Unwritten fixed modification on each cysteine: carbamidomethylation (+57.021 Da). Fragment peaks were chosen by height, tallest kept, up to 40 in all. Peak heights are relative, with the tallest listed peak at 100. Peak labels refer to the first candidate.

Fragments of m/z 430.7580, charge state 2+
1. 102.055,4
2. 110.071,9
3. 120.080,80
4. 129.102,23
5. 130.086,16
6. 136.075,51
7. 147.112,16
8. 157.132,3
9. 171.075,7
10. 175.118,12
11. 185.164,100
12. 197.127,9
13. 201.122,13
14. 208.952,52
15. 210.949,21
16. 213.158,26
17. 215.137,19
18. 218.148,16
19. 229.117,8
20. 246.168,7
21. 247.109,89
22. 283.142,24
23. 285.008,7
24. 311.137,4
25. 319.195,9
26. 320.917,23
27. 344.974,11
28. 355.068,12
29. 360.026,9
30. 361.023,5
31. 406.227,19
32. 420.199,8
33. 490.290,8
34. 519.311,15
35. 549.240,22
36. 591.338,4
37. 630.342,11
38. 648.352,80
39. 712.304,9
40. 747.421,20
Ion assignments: {"102.055": "imm E", "129.102": "y1-H2O+", "130.086": "y1-NH3+", "147.112": "y1+", "185.164": "a2+", "201.122": "y2-NH3+", "213.158": "b2+", "218.148": "y2+", "319.195": "y3+", "406.227": "y4+", "519.311": "y5+", "630.342": "y6-H2O+", "648.352": "y6+", "747.421": "y7+"}
Candidate peptides:
#1 LVEISTAK - 99%
Mods: none
Elemental formula: C38H69N9O13
Matched intensity: 42%
Bond coverage: 7 of 7
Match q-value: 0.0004
Measured neutral mass: 859.501 Da
Residues the ladder does not order: none

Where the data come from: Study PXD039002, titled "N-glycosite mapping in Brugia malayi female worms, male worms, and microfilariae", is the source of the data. Biological source: Brugia malayi. Recorded for this sample: material: whole worms; time: adult female; treatment: PNGase F deglycosylation in 18O water; extract: total tryptic peptides (no enrichment). The protease used was trypsin. Acquisition: HCD on Q Exactive.